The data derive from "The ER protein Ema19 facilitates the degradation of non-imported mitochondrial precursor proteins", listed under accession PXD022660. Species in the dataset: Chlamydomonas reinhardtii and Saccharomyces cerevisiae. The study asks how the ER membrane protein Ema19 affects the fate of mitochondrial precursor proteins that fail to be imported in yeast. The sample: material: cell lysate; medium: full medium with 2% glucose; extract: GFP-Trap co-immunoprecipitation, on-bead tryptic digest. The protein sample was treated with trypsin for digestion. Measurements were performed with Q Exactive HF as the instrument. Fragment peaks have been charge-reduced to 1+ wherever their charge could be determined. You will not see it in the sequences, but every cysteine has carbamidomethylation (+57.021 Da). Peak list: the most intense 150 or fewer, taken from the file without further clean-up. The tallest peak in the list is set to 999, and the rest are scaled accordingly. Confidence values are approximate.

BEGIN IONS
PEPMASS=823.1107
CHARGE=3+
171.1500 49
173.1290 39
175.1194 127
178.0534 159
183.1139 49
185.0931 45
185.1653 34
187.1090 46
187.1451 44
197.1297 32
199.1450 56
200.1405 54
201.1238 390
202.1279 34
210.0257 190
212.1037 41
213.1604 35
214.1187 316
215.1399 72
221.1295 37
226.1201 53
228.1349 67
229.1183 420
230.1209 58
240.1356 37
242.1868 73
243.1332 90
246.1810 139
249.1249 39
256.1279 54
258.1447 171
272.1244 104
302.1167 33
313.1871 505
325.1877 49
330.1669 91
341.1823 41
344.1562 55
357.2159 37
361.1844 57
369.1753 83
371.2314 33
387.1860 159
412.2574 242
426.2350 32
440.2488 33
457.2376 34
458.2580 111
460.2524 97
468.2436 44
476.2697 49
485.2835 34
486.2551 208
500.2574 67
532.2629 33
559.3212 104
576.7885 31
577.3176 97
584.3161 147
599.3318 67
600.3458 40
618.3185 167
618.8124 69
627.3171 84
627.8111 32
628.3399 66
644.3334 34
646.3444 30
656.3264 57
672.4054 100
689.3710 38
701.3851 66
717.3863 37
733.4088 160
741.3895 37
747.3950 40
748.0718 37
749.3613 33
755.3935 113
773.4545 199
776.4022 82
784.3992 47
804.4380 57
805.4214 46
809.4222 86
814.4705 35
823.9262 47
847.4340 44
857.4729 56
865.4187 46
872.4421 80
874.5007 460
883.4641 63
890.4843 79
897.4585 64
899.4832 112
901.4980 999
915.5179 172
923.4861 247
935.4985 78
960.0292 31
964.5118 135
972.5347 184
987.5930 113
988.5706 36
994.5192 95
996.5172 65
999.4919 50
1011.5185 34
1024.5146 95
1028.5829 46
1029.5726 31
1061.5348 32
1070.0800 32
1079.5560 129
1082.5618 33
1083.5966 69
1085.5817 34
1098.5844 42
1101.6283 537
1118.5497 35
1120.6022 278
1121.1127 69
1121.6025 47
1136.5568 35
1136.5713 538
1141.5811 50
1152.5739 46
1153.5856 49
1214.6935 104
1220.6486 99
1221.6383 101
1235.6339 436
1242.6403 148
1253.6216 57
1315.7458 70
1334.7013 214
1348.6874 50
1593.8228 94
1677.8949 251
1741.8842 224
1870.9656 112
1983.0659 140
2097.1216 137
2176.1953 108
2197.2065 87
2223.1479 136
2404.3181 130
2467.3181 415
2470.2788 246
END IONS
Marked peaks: 175.1194 y1 +R, 361.1844 y3 +GE, 460.2524 y4 +V, 559.3212 y5 +V, 672.4054 y6 +L, 773.4545 y7 +T, 874.5007 y8 +T, 987.5930 y9 +L, 1101.6283 y10 +N, 1315.7458 y12 +TI, 2097.1216 y19, 272.1244 b3 +AAE, 584.3161 b6 +VGR, 809.4222 b8 +PQ, 1024.5146 b10 +SQ, 1152.5739 b11 +Q, 576.7885 b11++, 1253.6216 b12 +T, 627.3171 b12++, 1593.8228 b15 +INL, 344.1562 y3-NH3, 857.4729 y8-NH3, 618.3185 b12-H2O++, 1348.6874 b13-H2O, 996.5172 a10, 2467.3181 precursor, 457.2376 QTIN internal, 1153.5856 b11 isotope
ID: AAEVGRPQSQQTINLTTLVVGER - near certain, 99%
Modified residues: none; Elemental formula: C104H179N33O36; Theoretical neutral mass: 2466.3190 Da; Precursor mass error: -3.6 ppm; Explained intensity: 22%; Species: Saccharomyces cerevisiae; Measured neutral mass: 2466.310 Da